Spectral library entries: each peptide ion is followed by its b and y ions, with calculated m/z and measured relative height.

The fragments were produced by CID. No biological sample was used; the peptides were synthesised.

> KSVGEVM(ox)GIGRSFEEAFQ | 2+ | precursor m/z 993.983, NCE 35
294.145 / 14 y2, 315.203 / 5 b3, 365.182 / 7 y3, 372.224 / 5 b4, 459.242 / 6 b9++,
494.225 / 16 y4, 501.267 / 29 b5, 535.749 / 5 y9++, 592.291 / 2 y10++, 600.335 / 41 b6,
609.319 / 4 b12++, 620.801 / 3 y11++, 623.267 / 9 y5, 694.319 / 6 y12++, 747.371 / 85 b7,
747.375 / 85 b14++, 770.336 / 21 y6, 804.392 / 25 b8, 808.375 / 9 y14++, 811.896 / 84 b15++,
836.885 / 14 y15++, 847.414 / 316 b16++, 857.368 / 34 y7, 886.420 / 27 y16++, 917.476 / 61 b9,
920.949 / 1000 b17++, 929.936 / 49 y17++, 974.498 / 14 b10, 1013.469 / 31 y8, 1070.490 / 181 y9,
1130.599 / 36 b11, 1183.574 / 23 y10, 1217.631 / 17 b12, 1240.596 / 103 y11, 1364.699 / 29 b13,
1387.631 / 51 y12, 1486.699 / 39 y13, 1493.742 / 40 b14, 1615.742 / 7 y14, 1622.784 / 14 b15,
1672.764 / 26 y15, 1693.821 / 19 b16, 1771.832 / 7 y16, 1840.890 / 12 b17, 1858.864 / 12 y17

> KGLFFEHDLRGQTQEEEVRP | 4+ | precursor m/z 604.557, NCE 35
186.124 / 6 b2, 272.172 / 59 y2, 287.154 / 6 b7+++, 297.176 / 10 b5++, 299.208 / 11 b3,
315.166 / 12 y5++, 325.496 / 13 b8+++, 363.191 / 15 b9+++, 371.240 / 231 y3, 379.688 / 23 y6++,
415.224 / 27 b10+++, 430.227 / 78 b7++, 443.557 / 26 y11+++, 446.276 / 26 b4, 481.251 / 35 y12+++,
487.740 / 67 b8++, 494.241 / 13 y8++, 500.283 / 234 y4, 510.600 / 144 b13+++, 519.594 / 185 y13+++,
544.282 / 227 b9++, 553.286 / 310 b14+++, 558.270 / 53 y9++, 565.280 / 203 y14+++, 586.781 / 206 y10++,
593.345 / 151 b5, 596.301 / 1000 b15+++, 622.333 / 40 b10++, 629.325 / 254 y5, 639.315 / 180 b16+++,
657.317 / 81 y16+++, 664.831 / 63 y11++, 682.329 / 100 b17+++, 706.340 / 185 y17+++, 714.873 / 73 b12++,
715.352 / 89 b18+++, 721.373 / 218 y12++, 722.387 / 144 b6, 758.368 / 402 y6, 765.397 / 211 b13++,
767.385 / 266 b19+++, 778.887 / 168 y13++, 829.426 / 228 b14++, 847.416 / 142 y14++, 859.446 / 16 b7,
886.427 / 59 y7, 893.947 / 134 b15++, 911.938 / 38 y15++, 958.469 / 66 b16++, 974.473 / 34 b8,
985.472 / 39 y16++, 987.474 / 12 y8, 1022.990 / 17 b17++, 1059.006 / 10 y17++, 1072.524 / 5 b18++,
1087.557 / 2 b9, 1115.533 / 4 y9, 1115.548 / 4 y18++, 1150.575 / 1 b19++, 1172.554 / 5 y10,
1243.658 / 1 b10, 1300.680 / 2 b11, 1441.739 / 1 y12

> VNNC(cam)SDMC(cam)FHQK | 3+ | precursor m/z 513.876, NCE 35
147.113 / 8 y1, 206.619 / 3 y3++, 214.119 / 81 b2, 275.171 / 54 y2, 280.153 / 4 y4++,
328.162 / 33 b3, 360.168 / 52 y5++, 412.230 / 90 y3, 425.689 / 309 y6++, 483.202 / 119 y7++,
488.192 / 41 b4, 526.718 / 117 y8++, 559.299 / 53 y4, 575.224 / 22 b5, 606.733 / 281 y9++,
633.228 / 64 b10++, 663.755 / 938 y10++, 690.251 / 83 b6, 697.258 / 127 b11++, 719.329 / 59 y5,
720.776 / 1000 y11++, 821.292 / 14 b7, 850.370 / 30 y6, 965.397 / 3 y7, 981.322 / 3 b8,
1052.429 / 12 y8, 1128.391 / 1 b9, 1212.459 / 4 y9

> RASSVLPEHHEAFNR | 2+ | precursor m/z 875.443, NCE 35
289.162 / 15 y2, 315.178 / 17 b3, 356.211 / 8 b7++, 402.210 / 46 b4, 436.230 / 31 y3,
489.262 / 69 b9++, 501.278 / 144 b5, 507.267 / 569 y4, 520.239 / 8 y8++, 557.791 / 83 b10++,
568.765 / 59 y9++, 614.362 / 447 b6, 622.313 / 214 b11++, 625.307 / 34 y10++, 636.310 / 84 y5,
657.831 / 128 b12++, 674.841 / 5 y11++, 711.415 / 66 b7, 718.357 / 26 y12++, 731.365 / 111 b13++,
761.873 / 52 y13++, 773.369 / 217 y6, 788.387 / 258 b14++, 797.392 / 115 y14++, 840.457 / 1000 b8,
910.428 / 911 y7, 977.516 / 315 b9, 1039.470 / 35 y8, 1114.575 / 236 b10, 1136.523 / 592 y9,
1243.618 / 526 b11, 1249.607 / 171 y10, 1314.655 / 49 b12, 1348.676 / 75 y11, 1435.708 / 58 y12,
1461.723 / 49 b13, 1522.740 / 138 y13, 1575.766 / 183 b14, 1593.777 / 173 y14

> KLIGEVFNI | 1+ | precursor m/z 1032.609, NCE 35
355.270 / 47 b3, 393.213 / 48 y3, 412.292 / 36 b4, 492.282 / 26 y4, 541.334 / 298 b5,
621.324 / 9 y5, 640.403 / 999 b6, 678.346 / 59 y6, 787.471 / 1000 b7, 791.430 / 148 y7,
901.514 / 759 b8, 904.514 / 166 y8

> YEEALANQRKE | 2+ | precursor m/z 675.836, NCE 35
276.155 / 70 y2, 293.113 / 361 b2, 337.683 / 8 y5++, 373.201 / 42 y6++, 422.156 / 221 b3,
429.743 / 51 y7++, 432.257 / 141 y3, 465.262 / 234 y8++, 493.193 / 226 b4, 529.783 / 787 y9++,
538.262 / 19 b9++, 560.315 / 196 y4, 594.304 / 218 y10++, 602.309 / 169 b10++, 606.277 / 118 b5,
745.395 / 1000 y6, 791.357 / 19 b7, 858.479 / 449 y7, 919.416 / 12 b8, 929.516 / 300 y8,
1058.559 / 227 y9, 1075.517 / 118 b9, 1187.601 / 11 y10, 1203.612 / 9 b10

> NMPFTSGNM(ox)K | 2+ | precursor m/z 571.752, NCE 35
246.091 / 182 b2, 294.148 / 38 y2, 327.150 / 179 y6++, 343.143 / 46 b3, 408.191 / 42 y3,
449.210 / 1000 y8++, 465.213 / 57 y4, 490.212 / 53 b4, 514.731 / 94 y9++, 552.245 / 66 y5,
591.260 / 36 b5, 653.292 / 64 y6, 678.292 / 32 b6, 735.313 / 32 b7, 800.361 / 43 y7,
849.356 / 30 b8, 897.413 / 911 y8, 996.391 / 67 b9, 1028.454 / 14 y9

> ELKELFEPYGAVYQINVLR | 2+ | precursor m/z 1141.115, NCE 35
371.229 / 12 b3, 387.271 / 8 y3, 500.271 / 38 b4, 501.314 / 53 y4, 538.317 / 2 y9++,
575.295 / 2 b9++, 613.356 / 34 b5, 614.398 / 44 y5, 639.324 / 3 b11++, 648.359 / 30 y11++,
688.858 / 4 b12++, 742.457 / 100 y6, 760.424 / 46 b6, 761.407 / 19 y13++, 770.390 / 6 b13++,
834.419 / 2 b14++, 834.941 / 2 y14++, 889.467 / 108 b7, 891.483 / 14 y15++, 905.520 / 126 y7,
947.983 / 2 b16++, 956.004 / 2 y16++, 986.519 / 7 b8, 997.517 / 1 b17++, 1004.589 / 77 y8,
1054.059 / 6 b18++, 1075.626 / 47 y9, 1076.594 / 85 y18++, 1132.647 / 128 y10, 1149.583 / 7 b9,
1206.604 / 10 b10, 1277.641 / 20 b11, 1295.711 / 34 y11, 1376.710 / 45 b12, 1392.763 / 1000 y12,
1521.806 / 259 y13, 1539.773 / 15 b13, 1667.832 / 9 b14, 1668.874 / 167 y14, 1780.916 / 15 b15,
1781.958 / 86 y15, 1894.958 / 5 b16, 1911.001 / 35 y16, 1994.027 / 5 b17

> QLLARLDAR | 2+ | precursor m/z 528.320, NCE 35
175.119 / 32 y1, 242.150 / 2 b2, 246.156 / 660 y2, 348.232 / 1 b6++, 351.206 / 2 y6++,
355.234 / 3 b3, 361.183 / 4 y3, 405.745 / 3 b7++, 407.748 / 4 y7++, 426.271 / 11 b4,
441.264 / 5 b8++, 474.267 / 15 y4, 582.372 / 8 b5, 630.368 / 3 y5, 695.456 / 7 b6,
701.405 / 3 y6, 810.483 / 1000 b7, 814.489 / 6 y7, 881.520 / 21 b8, 927.573 / 7 y8

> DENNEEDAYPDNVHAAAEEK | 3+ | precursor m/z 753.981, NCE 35
245.077 / 34 b2, 274.140 / 1 y5++, 276.155 / 26 y2, 359.120 / 21 b3, 378.188 / 14 y7++,
405.198 / 7 y3, 427.722 / 12 y8++, 473.163 / 37 b4, 476.235 / 16 y4, 542.257 / 37 y10++,
547.272 / 24 y5, 590.783 / 1000 y11++, 602.205 / 162 b5, 618.309 / 34 y6, 672.315 / 426 y12++,
707.833 / 165 y13++, 731.248 / 48 b6, 755.368 / 12 y7, 765.347 / 405 y14++, 821.816 / 43 b14++,
829.868 / 823 y15++, 846.275 / 46 b7, 854.437 / 10 y8, 857.335 / 3 b15++, 894.390 / 350 y16++,
917.312 / 76 b8, 951.411 / 270 y17++, 968.480 / 20 y9, 992.893 / 44 b18++, 1008.432 / 449 y18++,
1057.415 / 3 b19++, 1072.954 / 1 y19++, 1080.375 / 183 b9, 1083.506 / 13 y10, 1177.428 / 2 b10,
1180.559 / 97 y11, 1292.455 / 3 b11, 1343.623 / 5 y12, 1406.498 / 1 b12, 1414.660 / 4 y13,
1505.566 / 1 b13, 1529.687 / 1 y14, 1642.625 / 1 b14, 1658.729 / 1 y15, 1784.699 / 1 b16,
1901.815 / 1 y17

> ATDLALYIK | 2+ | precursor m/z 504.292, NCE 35
147.113 / 28 y1, 173.092 / 310 b2, 260.197 / 210 y2, 288.119 / 221 b3, 304.194 / 2 y5++,
401.203 / 317 b4, 418.250 / 44 y7++, 423.260 / 583 y3, 468.774 / 97 y8++, 472.240 / 338 b5,
536.344 / 606 y4, 585.324 / 337 b6, 607.381 / 940 y5, 720.465 / 282 y6, 748.388 / 210 b7,
835.492 / 1000 y7, 861.472 / 164 b8, 936.540 / 24 y8

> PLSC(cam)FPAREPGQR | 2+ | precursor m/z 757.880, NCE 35
298.176 / 28 b3, 303.178 / 8 y2, 360.199 / 10 y3, 407.220 / 5 y7++, 455.746 / 19 y8++,
457.252 / 1000 y4, 458.207 / 208 b4, 465.237 / 3 b8++, 529.281 / 52 y9++, 529.758 / 52 b9++,
578.284 / 11 b10++, 586.294 / 77 y5, 605.275 / 45 b5, 606.795 / 22 b11++, 609.296 / 31 y10++,
652.812 / 99 y11++, 670.824 / 37 b12++, 702.328 / 13 b6, 709.354 / 32 y12++, 742.395 / 50 y6,
773.365 / 6 b7, 813.433 / 5 y7, 910.485 / 37 y8, 929.466 / 106 b8, 1057.554 / 54 y9,
1058.509 / 935 b9, 1155.562 / 8 b10, 1212.583 / 20 b11, 1217.584 / 1 y10, 1304.616 / 4 y11,
1340.642 / 148 b12, 1417.700 / 2 y12